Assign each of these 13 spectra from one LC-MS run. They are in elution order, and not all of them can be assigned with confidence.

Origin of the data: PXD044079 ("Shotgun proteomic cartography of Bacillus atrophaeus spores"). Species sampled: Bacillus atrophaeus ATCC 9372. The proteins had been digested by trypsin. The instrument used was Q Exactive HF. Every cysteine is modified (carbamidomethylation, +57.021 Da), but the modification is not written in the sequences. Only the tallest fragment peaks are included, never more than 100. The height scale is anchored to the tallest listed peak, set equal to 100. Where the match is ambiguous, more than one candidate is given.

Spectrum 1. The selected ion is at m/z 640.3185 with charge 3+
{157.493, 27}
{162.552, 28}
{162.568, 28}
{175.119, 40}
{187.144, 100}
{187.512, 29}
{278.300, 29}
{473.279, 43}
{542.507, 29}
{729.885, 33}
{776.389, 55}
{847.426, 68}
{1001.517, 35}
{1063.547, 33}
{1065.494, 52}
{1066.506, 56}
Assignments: none
Ranking: none found

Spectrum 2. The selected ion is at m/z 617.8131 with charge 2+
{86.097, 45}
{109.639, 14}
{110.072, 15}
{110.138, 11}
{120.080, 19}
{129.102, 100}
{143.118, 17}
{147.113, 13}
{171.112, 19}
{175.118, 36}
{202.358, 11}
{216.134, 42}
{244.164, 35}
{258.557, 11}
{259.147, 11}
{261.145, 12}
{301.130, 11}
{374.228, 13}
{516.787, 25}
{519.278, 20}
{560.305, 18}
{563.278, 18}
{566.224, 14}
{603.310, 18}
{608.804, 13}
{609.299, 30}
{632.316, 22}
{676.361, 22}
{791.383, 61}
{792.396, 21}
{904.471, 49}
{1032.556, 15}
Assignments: none
Ranking: unidentified

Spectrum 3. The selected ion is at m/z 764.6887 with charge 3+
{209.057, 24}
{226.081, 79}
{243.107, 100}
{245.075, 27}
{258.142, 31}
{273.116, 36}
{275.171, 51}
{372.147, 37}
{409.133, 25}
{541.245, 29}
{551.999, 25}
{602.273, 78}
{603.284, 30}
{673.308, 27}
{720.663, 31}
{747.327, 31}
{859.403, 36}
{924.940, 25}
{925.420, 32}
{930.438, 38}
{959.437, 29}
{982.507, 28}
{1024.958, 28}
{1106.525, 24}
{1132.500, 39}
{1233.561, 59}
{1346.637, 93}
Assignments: none
Ranking: unassigned

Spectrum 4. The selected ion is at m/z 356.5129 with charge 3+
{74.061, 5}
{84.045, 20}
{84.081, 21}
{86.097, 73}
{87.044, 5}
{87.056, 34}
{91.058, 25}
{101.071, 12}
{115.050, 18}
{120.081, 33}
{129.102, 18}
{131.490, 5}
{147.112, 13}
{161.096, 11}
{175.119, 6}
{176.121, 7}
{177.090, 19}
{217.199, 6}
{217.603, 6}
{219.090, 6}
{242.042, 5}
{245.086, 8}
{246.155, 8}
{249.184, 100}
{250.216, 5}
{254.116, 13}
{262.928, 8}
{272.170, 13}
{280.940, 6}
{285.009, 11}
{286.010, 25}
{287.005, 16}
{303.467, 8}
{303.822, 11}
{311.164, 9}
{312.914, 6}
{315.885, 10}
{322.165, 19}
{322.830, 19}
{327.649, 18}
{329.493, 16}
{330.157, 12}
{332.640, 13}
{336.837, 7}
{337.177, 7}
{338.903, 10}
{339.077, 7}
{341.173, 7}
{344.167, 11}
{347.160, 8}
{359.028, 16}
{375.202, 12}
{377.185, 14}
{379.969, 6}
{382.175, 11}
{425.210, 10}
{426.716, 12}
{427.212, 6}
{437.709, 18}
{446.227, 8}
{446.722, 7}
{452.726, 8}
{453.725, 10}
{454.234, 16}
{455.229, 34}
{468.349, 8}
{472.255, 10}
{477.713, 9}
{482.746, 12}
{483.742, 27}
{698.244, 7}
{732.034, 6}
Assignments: none
Ranking: no reliable match

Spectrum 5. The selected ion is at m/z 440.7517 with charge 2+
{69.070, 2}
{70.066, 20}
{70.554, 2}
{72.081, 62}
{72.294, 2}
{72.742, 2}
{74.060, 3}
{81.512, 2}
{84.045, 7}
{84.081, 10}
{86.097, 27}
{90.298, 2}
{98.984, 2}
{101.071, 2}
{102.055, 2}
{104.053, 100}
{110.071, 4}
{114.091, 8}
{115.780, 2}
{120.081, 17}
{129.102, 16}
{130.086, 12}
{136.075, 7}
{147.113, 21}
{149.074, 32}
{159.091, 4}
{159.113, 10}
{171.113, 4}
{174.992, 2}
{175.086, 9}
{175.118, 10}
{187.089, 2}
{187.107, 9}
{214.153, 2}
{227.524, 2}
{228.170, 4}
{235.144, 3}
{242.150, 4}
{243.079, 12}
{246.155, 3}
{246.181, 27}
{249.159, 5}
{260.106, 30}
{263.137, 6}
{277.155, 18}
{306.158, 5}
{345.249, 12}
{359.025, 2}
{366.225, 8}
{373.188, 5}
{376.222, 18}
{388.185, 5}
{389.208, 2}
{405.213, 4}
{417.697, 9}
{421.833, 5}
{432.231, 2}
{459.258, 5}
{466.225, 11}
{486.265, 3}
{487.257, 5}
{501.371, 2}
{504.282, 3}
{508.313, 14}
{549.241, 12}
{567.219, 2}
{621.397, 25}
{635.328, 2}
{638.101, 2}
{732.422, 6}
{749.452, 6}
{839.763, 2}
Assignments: none
Ranking: no peptide assigned

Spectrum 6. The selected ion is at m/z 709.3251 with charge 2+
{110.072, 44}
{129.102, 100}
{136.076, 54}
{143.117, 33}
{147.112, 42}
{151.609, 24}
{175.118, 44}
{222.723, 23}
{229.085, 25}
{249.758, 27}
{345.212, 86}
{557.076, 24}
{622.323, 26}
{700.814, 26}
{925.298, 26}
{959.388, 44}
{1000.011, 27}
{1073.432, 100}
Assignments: none
Ranking: not identified

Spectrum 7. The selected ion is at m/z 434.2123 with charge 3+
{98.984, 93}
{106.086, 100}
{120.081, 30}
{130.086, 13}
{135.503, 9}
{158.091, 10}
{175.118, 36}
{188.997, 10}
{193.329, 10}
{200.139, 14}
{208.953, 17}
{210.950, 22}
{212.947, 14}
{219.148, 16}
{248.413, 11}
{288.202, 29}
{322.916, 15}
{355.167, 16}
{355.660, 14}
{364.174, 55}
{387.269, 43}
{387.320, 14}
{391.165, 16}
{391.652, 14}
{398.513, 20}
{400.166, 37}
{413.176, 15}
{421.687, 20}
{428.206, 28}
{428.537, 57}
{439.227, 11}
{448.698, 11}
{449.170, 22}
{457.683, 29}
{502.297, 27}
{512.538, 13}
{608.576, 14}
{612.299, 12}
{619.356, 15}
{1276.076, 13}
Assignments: none
Ranking: unassigned

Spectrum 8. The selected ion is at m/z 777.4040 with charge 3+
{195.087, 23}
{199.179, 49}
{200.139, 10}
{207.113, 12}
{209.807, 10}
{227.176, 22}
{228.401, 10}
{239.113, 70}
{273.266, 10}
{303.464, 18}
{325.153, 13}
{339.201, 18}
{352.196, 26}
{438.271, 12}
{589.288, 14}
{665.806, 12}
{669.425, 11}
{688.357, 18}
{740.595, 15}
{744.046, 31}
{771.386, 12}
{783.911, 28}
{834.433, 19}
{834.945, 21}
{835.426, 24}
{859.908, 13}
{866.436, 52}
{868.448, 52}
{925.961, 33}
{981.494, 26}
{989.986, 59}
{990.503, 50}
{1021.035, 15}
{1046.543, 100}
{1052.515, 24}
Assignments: y15++ (868.448), y16++ +D (925.961), y17++ +Q (989.986), y18++ +L (1046.543), b2 +TH (239.113), b3 +L (352.196), y17-NH3++ (981.494), b6-NH3++ (325.153), precursor-H2O+++ (771.386)
Ranking: {"THLQDAVPIRLGQEFEAYSR": 0.60, "another sequence or form": 0.40}

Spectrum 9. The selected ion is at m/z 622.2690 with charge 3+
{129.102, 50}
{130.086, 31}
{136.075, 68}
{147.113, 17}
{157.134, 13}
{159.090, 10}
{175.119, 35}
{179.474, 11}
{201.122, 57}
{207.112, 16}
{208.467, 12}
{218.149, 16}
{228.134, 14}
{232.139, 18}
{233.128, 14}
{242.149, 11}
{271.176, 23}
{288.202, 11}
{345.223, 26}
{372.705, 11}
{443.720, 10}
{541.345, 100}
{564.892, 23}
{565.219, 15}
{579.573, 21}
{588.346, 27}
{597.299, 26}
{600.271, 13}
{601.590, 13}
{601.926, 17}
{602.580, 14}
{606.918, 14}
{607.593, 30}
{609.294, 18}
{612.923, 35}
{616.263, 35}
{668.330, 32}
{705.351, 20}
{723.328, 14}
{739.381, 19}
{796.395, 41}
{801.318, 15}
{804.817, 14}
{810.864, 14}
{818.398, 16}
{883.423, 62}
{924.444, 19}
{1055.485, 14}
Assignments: none
Ranking: unidentified

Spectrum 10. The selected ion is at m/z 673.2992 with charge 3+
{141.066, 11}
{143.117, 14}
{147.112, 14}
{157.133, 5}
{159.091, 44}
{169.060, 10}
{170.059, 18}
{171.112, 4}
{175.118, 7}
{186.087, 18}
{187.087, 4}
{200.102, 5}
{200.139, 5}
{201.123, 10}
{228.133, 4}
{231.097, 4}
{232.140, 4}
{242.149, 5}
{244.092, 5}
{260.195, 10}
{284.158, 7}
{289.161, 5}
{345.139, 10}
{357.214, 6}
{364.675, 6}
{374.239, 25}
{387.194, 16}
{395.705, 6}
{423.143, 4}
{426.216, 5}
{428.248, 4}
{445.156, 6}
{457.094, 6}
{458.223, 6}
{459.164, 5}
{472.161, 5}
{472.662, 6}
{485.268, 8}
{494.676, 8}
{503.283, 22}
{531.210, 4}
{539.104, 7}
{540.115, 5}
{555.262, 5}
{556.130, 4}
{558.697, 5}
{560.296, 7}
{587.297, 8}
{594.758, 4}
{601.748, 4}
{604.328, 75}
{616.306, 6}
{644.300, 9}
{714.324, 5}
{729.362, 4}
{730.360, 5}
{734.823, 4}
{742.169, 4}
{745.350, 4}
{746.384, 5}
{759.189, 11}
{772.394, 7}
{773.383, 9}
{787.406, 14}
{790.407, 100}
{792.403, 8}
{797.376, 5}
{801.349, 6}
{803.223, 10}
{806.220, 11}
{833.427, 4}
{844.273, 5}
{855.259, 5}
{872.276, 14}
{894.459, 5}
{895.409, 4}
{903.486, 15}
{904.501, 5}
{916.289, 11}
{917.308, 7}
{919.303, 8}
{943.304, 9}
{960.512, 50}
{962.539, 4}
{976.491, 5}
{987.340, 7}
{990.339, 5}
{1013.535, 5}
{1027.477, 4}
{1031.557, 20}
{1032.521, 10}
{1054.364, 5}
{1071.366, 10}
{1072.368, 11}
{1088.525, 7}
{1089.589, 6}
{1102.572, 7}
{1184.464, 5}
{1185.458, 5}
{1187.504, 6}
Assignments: none
Ranking: no confident match

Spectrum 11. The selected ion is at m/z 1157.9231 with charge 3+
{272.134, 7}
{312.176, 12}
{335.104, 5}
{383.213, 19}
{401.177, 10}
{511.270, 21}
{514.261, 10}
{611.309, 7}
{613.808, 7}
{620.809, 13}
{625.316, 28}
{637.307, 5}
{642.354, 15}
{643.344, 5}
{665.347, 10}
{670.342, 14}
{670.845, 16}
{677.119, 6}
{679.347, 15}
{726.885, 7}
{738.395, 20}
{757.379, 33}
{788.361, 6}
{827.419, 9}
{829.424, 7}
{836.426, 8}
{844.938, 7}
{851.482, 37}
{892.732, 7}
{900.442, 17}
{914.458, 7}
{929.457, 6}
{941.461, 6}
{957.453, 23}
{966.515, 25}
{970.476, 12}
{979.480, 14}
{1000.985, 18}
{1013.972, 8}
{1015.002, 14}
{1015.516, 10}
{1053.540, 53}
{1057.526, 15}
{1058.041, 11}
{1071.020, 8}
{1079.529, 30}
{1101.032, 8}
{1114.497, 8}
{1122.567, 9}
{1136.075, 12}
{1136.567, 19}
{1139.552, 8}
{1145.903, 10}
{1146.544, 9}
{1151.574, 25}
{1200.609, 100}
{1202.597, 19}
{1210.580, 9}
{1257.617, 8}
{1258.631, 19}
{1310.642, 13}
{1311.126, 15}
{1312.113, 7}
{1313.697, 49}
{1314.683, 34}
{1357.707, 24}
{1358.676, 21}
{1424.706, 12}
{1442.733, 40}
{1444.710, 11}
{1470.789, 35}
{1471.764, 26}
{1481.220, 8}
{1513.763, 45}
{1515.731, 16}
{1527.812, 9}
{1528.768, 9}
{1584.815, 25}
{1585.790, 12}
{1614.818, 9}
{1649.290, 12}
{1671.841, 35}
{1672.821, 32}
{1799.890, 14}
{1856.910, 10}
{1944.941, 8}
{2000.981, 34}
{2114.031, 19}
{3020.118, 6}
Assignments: none
Ranking: none found

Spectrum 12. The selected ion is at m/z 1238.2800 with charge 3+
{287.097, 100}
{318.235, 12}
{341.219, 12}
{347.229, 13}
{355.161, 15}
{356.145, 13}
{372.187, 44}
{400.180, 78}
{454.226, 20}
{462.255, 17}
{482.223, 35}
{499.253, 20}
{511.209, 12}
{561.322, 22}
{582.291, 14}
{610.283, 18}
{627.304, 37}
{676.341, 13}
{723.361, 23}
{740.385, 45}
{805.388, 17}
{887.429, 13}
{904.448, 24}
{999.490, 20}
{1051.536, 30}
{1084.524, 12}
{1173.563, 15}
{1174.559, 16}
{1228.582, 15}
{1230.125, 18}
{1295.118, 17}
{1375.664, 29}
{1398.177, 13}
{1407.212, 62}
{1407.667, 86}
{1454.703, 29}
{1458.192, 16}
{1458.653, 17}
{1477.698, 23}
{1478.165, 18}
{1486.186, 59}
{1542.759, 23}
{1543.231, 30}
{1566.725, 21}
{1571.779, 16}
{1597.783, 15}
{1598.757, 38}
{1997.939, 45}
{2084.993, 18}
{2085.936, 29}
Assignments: none
Ranking: unidentified

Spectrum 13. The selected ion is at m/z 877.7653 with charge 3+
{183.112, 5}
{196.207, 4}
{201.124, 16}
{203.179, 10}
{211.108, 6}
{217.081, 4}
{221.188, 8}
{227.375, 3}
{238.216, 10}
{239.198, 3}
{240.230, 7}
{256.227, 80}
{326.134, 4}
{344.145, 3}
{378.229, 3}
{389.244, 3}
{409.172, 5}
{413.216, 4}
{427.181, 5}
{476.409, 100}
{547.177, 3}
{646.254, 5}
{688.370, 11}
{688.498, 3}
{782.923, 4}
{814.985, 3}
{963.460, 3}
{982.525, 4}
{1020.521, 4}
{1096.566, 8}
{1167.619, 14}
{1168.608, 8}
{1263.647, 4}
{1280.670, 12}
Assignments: none
Ranking: unknown